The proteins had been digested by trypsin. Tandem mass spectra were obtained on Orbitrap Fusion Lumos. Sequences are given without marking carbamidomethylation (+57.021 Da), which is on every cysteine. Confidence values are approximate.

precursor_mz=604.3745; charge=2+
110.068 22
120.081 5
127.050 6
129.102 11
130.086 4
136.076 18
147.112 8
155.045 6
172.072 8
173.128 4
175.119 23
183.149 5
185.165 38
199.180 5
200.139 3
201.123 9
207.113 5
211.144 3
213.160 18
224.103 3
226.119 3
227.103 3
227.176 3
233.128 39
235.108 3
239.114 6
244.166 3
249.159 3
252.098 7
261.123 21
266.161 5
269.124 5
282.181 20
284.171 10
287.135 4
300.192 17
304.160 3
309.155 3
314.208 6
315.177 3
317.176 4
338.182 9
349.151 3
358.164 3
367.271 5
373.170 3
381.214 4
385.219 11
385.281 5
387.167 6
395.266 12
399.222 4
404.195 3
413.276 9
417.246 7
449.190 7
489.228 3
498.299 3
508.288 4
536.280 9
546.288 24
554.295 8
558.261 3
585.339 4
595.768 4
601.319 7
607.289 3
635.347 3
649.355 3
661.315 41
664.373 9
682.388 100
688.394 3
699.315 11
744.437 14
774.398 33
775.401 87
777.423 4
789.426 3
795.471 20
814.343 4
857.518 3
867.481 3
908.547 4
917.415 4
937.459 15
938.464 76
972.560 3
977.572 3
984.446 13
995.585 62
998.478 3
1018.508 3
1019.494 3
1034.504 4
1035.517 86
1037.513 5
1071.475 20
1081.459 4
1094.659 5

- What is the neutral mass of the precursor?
  1206.734 Da, calculated as (m/z − 1.00728) × 2.

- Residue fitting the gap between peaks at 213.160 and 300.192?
  The step is 87.032; serine (S) has residue mass 87.032 and matches it.

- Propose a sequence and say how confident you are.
  IVSLIPSITHK, 99%

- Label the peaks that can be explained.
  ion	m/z
y(1)-H2O	129.102
y(1)-NH3	130.086
y(1)	147.112
a(2)	185.165
b(2)	213.160
y(2)-H2O	266.161
b(3)-H2O	282.181
y(2)	284.171
b(3)	300.192
internal SLI	314.208
y(3)	385.219
a(4)	385.281
b(4)-H2O	395.266
internal PSIT	399.222
b(4)	413.276
y(4)	498.299
internal PSITH	536.280
y(5)	585.339
y(6)-H2O	664.373
y(6)	682.388
y(7)	795.471
y(8)	908.547
y(9)-H2O	977.572
y(9)	995.585
y(10)	1094.659